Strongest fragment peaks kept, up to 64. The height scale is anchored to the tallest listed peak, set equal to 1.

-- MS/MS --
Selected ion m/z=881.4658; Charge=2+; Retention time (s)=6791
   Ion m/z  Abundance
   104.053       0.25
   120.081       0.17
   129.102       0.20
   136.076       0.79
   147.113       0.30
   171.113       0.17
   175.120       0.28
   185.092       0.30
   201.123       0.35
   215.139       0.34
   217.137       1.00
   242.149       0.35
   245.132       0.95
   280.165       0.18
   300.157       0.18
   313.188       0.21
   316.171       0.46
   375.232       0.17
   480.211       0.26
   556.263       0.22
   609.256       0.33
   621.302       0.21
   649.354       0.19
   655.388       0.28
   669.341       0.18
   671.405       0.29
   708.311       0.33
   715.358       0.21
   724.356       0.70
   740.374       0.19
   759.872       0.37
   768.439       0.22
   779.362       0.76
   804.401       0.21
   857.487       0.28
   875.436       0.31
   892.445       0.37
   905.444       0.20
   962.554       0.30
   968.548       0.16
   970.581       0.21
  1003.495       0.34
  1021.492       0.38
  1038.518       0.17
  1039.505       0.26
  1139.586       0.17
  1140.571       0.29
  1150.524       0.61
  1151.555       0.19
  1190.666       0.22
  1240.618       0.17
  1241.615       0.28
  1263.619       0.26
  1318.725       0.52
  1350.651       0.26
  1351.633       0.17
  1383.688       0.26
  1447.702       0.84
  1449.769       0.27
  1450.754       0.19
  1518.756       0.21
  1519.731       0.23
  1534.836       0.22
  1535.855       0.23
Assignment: LGAAMGADITVLSQSLSK (70%); or IGAAMGADITVLSQSLSK (15%)
The sequence fits with Ile and with Leu.
Marked peaks, taking the likeliest candidate: {"1318.725": "y13", "242.149": "b3", "962.554": "y9", "147.113": "y1", "1449.769": "y14", "104.053": "Imm-M", "1190.666": "y11", "313.188": "b4", "129.102": "y1-H2O", "649.354": "y6", "171.113": "b2"}

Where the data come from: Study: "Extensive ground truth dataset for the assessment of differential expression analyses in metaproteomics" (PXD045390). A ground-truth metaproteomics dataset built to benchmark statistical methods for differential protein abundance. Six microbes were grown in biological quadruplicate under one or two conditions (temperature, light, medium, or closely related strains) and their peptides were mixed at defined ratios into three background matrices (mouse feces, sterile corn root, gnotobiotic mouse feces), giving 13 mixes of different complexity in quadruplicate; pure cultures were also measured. The digest was prepared with trypsin. Which instrument and fragmentation? Orbitrap Exploris 480 and HCD.